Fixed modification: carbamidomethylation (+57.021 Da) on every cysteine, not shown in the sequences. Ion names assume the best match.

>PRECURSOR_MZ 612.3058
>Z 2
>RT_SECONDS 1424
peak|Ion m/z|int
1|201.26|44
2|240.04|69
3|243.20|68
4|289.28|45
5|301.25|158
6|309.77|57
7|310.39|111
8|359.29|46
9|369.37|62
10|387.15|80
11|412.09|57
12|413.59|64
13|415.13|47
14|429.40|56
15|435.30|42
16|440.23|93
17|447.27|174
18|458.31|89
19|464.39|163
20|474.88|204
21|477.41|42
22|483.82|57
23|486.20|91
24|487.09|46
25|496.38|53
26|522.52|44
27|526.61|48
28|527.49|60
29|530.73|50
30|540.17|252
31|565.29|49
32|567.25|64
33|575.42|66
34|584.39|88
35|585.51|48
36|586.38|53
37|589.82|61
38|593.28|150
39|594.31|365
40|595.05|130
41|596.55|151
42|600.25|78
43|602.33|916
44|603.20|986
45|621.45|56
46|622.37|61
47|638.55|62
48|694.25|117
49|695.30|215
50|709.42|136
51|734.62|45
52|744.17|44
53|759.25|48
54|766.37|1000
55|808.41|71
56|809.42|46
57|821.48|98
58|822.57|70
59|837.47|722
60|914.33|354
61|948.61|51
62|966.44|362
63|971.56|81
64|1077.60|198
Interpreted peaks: b_3-H2O at 240.04, y_2 at 310.39, a_4 at 359.29, b_4-H2O at 369.37, b_4 at 387.15, y_3-H2O at 429.40, b_5-H2O at 440.23, y_3 at 447.27, b_5 at 458.31, y_8-H2O++ at 474.88, y_8++ at 483.82, y_9++ at 540.17, a_7 at 586.38, y_4-NH3 at 593.28, prec-H2O++ at 603.20, y_5 at 709.42, y_6 at 766.37, y_7 at 837.47, b_9 at 914.33, y_8-H2O at 948.61, y_8 at 966.44, b_10 at 1077.60
Best match: GSIEAGVYHYK
Confidence: 0.99
Close rivals: none
Mods: none
Theoretical neutral mass: 1222.5982 Da
Precursor mass error: -1.0 ppm
Explained intensity: 56%
Backbone bonds with an ion: 8 of 10
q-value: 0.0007
Measured neutral mass: 1222.597 Da

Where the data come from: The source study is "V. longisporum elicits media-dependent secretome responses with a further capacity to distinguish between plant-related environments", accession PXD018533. Taxonomy: Verticillium longisporum. The sample: strain: Vl43; material: culture supernatant (exoproteome); medium: simulated xylem medium; time: 4 days in test medium after 4 days pre-culture. Peptides were generated by digestion with trypsin. Instrument and fragmentation method: LTQ Orbitrap Velos, CID. Fragments were measured at unit resolution, so match them within 0.5 m/z.